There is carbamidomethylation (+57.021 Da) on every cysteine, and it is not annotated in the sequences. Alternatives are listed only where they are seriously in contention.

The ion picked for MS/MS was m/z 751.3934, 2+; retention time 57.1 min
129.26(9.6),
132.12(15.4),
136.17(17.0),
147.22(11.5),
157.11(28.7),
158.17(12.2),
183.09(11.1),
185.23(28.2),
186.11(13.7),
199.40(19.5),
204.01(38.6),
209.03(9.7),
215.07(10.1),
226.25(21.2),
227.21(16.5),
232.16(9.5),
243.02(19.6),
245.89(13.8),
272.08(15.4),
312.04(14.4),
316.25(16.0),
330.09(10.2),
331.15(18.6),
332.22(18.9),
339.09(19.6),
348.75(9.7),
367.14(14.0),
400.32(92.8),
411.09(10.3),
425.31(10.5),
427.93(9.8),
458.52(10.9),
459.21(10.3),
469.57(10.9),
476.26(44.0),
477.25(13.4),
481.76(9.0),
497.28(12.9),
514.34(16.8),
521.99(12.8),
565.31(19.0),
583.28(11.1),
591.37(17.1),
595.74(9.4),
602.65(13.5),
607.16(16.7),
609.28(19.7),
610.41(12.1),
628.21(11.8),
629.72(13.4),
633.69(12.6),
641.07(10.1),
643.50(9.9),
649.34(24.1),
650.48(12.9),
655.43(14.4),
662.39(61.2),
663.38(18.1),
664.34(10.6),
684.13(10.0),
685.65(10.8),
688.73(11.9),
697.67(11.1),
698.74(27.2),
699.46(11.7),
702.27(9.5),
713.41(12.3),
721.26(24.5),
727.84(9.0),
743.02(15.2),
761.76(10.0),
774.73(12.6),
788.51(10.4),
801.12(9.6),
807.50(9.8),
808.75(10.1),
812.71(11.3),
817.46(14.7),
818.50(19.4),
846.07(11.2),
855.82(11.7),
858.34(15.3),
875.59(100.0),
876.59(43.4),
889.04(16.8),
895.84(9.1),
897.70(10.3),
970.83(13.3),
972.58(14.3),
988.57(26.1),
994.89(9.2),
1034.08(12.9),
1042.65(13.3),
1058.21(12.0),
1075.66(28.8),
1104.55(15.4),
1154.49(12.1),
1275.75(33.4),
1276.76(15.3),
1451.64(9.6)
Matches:
1. AINQSLGGVAN(+0.98)GFPR	secure
Formula: C65H104N20O21 | Calculated mass: 1500.7685 Da | Matched intensity: 27% | Bond coverage: 8 of 14 | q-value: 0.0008 | Source protein: Formate--tetrahydrofolate ligase (fhs, A9VZT0) | Protein positions: 176-190 | Order taken from the database: A1-I2, N3-Q4, G8-V9, G12-R15
Assignments: 875.59 -> y9, 662.39 -> y6, 476.26 -> y4, 876.59 -> y9 M+1, 1075.66 -> y11, 157.11 -> a2 or y1-H2O, 185.23 -> b2, 988.57 -> y10, 818.50 -> y8, 663.38 -> y6 M+1, 591.37 -> y5, 514.34 -> b5, 477.25 -> y4 M+1, 497.28 -> b5-NH3

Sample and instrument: The sample was taken from Methylorubrum extorquens PA1. Recorded for this sample: strain: PA1; material: bacterial cells. Proteolysis was carried out with trypsin. These are HCD spectra acquired on Orbitrap Fusion. Expect fragment mass errors of up to 0.5 m/z.